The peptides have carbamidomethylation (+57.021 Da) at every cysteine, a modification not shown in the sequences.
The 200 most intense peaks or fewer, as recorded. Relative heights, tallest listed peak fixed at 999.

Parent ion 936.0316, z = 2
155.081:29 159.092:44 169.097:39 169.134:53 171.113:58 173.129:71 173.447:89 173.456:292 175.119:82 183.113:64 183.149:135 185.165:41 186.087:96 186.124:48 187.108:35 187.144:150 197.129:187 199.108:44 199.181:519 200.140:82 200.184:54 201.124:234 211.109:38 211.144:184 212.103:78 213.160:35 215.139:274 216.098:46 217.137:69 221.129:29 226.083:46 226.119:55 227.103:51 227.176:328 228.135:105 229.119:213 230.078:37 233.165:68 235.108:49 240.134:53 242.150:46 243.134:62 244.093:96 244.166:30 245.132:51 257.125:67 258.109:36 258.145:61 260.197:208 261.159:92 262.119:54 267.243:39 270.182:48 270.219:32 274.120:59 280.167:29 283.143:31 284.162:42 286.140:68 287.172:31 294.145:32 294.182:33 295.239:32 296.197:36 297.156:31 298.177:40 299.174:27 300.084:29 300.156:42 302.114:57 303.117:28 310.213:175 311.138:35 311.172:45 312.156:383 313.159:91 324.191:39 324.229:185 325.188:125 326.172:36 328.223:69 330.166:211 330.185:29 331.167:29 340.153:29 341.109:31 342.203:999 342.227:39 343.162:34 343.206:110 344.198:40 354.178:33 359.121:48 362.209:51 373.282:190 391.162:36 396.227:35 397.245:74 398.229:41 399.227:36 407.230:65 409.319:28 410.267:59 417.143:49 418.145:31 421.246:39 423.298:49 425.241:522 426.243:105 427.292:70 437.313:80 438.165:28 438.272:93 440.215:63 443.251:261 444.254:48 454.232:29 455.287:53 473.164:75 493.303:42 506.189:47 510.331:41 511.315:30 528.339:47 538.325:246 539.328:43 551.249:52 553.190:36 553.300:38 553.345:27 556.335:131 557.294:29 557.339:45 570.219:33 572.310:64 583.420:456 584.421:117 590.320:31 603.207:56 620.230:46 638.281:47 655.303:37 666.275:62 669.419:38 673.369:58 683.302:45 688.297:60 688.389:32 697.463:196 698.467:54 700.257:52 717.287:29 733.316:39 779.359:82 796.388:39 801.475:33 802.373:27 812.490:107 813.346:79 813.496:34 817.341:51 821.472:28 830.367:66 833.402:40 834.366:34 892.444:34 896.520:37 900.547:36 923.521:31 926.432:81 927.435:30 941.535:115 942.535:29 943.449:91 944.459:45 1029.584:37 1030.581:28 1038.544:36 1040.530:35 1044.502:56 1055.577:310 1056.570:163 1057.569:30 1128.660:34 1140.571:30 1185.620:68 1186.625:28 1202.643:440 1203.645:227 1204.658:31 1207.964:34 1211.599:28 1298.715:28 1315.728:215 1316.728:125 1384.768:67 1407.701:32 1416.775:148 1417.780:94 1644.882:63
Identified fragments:
* 260.20 = y2 +LK
* 373.28 = y3 +L
* 583.42 = y5 +PL
* 697.46 = y6 +N
* 812.49 = y7 +D
* 941.54 = y8 +E
* 1055.58 = y9 +N
* 1202.64 = y10 +F
* 1315.73 = y11 +L
* 1416.78 = y12 +T
* 1644.88 = y14 +DL
* 227.18 = b2 +IL
* 342.20 = b3 +D
* 455.29 = b4 +L
* 556.34 = b5 +T
* 669.42 = b6 +L
* 923.52 = y8-H2O
* 1038.54 = y9-NH3
* 1185.62 = y10-NH3
* 324.19 = b3-H2O
* 538.33 = b5-H2O
* 199.18 = a2
* 427.29 = a4
* 528.34 = a5
* 310.21 = internal LTL-H2O
* 312.16 = internal DLT-H2O
* 324.23 = internal PLL
* 325.19 = internal NPL
* 328.22 = internal LTL
* 330.17 = internal DLT
* 341.11 = internal NED-H2O
* 344.20 = internal TLF-H2O
* 359.12 = internal NED
* 362.21 = internal TLF
* 391.16 = internal FNE
* 437.31 = internal PLLL
* 438.27 = internal NPLL
* 440.22 = internal DNPL
* 443.25 = internal LDLT
* 473.16 = internal NEDN
* 506.19 = internal FNED
* 200.18 = a2 isotope
* 313.16 = internal DLT-H2O isotope
* 331.17 = internal DLT isotope
* 343.21 = b3 isotope
* 444.25 = internal LDLT isotope
* 539.33 = b5-H2O isotope
* 557.34 = b5 isotope
* 584.42 = y5 isotope
* 698.47 = y6 isotope
* 813.50 = y7 isotope
* 942.54 = y8 isotope
* 1186.63 = y10-NH3 isotope
* 1203.65 = y10 isotope
* 1204.66 = y10 2nd isotope
* 1316.73 = y11 isotope
* 1417.78 = y12 isotope
Candidates, best first: {"ILDLTLFNEDNPLLLK": "99%"}
Elemental formula: C87H143N19O26
Monoisotopic mass: 1870.0452 Da
Mass error: +1.9 ppm
Explained intensity: 49%
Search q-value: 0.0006
Protein: MutL protein (HMPREF0397_1008, D5RCS3)
Location: 408-423
Protein's organism: Fusobacterium nucleatum

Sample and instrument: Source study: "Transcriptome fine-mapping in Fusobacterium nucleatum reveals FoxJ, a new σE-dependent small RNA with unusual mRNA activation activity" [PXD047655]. Species: Fusobacterium nucleatum subsp. nucleatum ATCC 23726. Sample details: strain: ATCC 23726; material: cells; genome: NZ_CP028109.1. The proteins underwent trypsin digestion. The peptide ions were fragmented by HCD; the mass spectrometer was Orbitrap Fusion.